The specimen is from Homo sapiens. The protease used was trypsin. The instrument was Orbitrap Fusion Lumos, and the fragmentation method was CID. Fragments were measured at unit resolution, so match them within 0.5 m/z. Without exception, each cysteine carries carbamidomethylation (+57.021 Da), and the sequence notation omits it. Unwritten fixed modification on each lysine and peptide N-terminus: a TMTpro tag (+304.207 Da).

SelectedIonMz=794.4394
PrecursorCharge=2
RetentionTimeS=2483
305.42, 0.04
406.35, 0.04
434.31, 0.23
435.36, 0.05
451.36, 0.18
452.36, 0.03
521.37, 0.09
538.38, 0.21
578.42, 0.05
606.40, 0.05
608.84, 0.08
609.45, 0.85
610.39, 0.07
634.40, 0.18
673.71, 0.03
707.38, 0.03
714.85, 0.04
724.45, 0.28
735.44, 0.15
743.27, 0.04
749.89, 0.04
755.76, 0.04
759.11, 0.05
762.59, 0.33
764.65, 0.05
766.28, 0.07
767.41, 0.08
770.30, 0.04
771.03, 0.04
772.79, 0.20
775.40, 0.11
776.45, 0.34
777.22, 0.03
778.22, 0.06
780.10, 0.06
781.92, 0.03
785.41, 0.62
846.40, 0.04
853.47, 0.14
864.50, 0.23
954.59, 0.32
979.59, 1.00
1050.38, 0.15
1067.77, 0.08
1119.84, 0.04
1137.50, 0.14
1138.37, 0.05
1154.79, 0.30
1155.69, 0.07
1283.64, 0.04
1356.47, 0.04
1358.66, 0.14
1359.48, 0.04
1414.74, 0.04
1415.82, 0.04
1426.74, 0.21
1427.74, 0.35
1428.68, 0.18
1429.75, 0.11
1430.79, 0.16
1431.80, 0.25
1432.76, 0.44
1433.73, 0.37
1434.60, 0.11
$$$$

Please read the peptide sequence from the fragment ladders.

The uncharged mass of the precursor at m/z 794.4394 (2+) is 1586.864 Da.

The y series goes from the C-terminus, and its starting value is water plus a proton (19.018):
y1 451.36: +432.34 = K(+304.21)
y2 538.38: +87.02 = S
y3 609.45: +71.07 = A
y4 724.45: +115.00 = D
y5 853.47: +129.02 = E
y6 954.59: +101.12 = T
y7 1067.77: +113.18 = L/I
y8 1154.79: +87.02 = S
From the end of the y ladder to the whole peptide (MH+): 433.08 = E with the terminal +304.21

We read the b series from the N-terminus, starting from a proton (1.007):
b1 434.31: +433.30 = E with the terminal +304.21
b2 521.37: +87.06 = S
b3 634.40: +113.03 = L/I
b4 735.44: +101.04 = T
b5 864.50: +129.06 = E
b6 979.59: +115.09 = D
b8 1137.50: +157.91 = a mass that would fit A + S, or G + T
Subtract the last b ion from the whole peptide (MH+, less water): 432.36 = K(+304.21)

ESLTEDASK matches; calculated mass 1586.865 Da. The masses do not tell L from I, so that choice is not read from the ladders.

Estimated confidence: high, 99%
Annotated peaks: 406.35 [a1], 434.31 [b1], 435.36 [b1 13C], 451.36 [y1], 452.36 [y1 13C], 521.37 [b2], 538.38 [y2], 606.40 [a3], 609.45 [y3], 610.39 [y3 13C], 634.40 [b3], 724.45 [y4], 735.44 [b4], 785.41 [precursor-H2O++], 846.40 [b5-H2O], 853.47 [y5], 864.50 [b5], 954.59 [y6], 979.59 [b6], 1067.77 [y7], 1137.50 [b8], 1138.37 [b8 13C], 1154.79 [y8], 1155.69 [y8 13C]